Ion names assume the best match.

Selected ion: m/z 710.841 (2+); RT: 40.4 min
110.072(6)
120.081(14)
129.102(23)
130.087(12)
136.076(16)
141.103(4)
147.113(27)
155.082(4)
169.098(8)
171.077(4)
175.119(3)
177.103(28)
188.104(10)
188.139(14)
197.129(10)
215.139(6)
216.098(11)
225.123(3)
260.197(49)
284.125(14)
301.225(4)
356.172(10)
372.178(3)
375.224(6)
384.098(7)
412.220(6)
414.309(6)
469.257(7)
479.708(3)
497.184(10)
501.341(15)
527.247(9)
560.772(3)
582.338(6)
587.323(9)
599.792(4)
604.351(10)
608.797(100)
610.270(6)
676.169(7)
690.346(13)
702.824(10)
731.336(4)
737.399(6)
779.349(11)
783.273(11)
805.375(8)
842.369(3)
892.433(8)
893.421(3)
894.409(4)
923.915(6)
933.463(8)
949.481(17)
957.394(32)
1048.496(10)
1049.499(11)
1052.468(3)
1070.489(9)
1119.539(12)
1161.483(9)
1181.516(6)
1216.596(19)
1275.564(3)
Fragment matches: 120.081: immonium F | 129.102: y1-H2O+ | 130.087: y1-NH3+ | 141.103: int. PA-CO | 147.113: y1+ | 169.098: int. PA | 177.103: a2+ | 260.197: y2+ | 284.125: int. PAD | 375.224: y3+ | 412.220: int. PADK | 527.247: int. PADKD | 599.792: y10-H2O++ | 608.797: y10++ | 690.346: y5+ | 731.336: b7+ | 805.375: y6+ | 933.463: y7+ | 1048.496: y8+ | 1049.499: y8+ M+1 | 1119.539: y9+ | 1161.483: b10+ | 1216.596: y10+
Candidates, best first:
1. GFPADKDWEDIK: confident
PTMs: none
Calculated monoisotopic mass: 1419.6670 Da
Intensity explained: 55%
Cleavages seen: 9 of 11
From protein: Cyclin-dependent kinase 8 (CDK8, P49336)
Protein positions: 260-271
Residues whose order the peaks leave open: G1-F2, W8-E9

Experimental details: The sample was obtained from Homo sapiens. Precursor fragmentation: HCD.